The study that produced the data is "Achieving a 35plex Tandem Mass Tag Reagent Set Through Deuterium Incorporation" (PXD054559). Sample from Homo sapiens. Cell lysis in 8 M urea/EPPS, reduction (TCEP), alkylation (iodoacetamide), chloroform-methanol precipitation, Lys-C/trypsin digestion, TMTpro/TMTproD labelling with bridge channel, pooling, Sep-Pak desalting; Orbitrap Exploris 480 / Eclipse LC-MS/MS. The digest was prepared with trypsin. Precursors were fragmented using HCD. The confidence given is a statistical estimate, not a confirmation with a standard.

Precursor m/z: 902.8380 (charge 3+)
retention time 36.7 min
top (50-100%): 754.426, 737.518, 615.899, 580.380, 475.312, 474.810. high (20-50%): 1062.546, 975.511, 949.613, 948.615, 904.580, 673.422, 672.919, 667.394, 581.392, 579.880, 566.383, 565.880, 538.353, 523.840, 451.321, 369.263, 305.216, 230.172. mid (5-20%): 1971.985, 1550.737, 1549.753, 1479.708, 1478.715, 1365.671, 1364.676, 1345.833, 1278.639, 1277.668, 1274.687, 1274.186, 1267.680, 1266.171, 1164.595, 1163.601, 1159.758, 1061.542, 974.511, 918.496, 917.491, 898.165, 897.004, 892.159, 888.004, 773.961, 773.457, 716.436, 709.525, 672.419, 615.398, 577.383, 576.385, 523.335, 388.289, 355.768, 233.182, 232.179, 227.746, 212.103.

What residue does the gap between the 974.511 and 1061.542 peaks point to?
The residue mass of serine (S) is 87.032, which matches the gap of 87.031.

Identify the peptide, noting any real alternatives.
#1 [TMTpro]-K[TMTpro]PNPLANSNTSGYSESK[TMTpro] (confidence 0.99)

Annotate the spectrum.
whole tag = 305.216 | b1 2+ = 369.263 | y1 = 451.321 | b3 2+ = 474.810 | b3 2+ isotope = 475.312 | b4 2+ = 523.335 | y2 = 538.353 | b5 2+ = 579.880 | b6 2+ = 615.398 | y3 = 667.394 | b7 2+ = 672.419 | a1 = 709.525 | b1 = 737.518 | y4 = 754.426 | y5 = 917.491 | y5 isotope = 918.496 | b3 = 948.615 | b3 isotope = 949.613 | y6 = 974.511 | y7 = 1061.542

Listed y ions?
y1, y2, y3, y4, y5, y6 and y7.

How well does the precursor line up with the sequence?
The theoretical m/z is 902.8341, which gives an error of +4.3 ppm.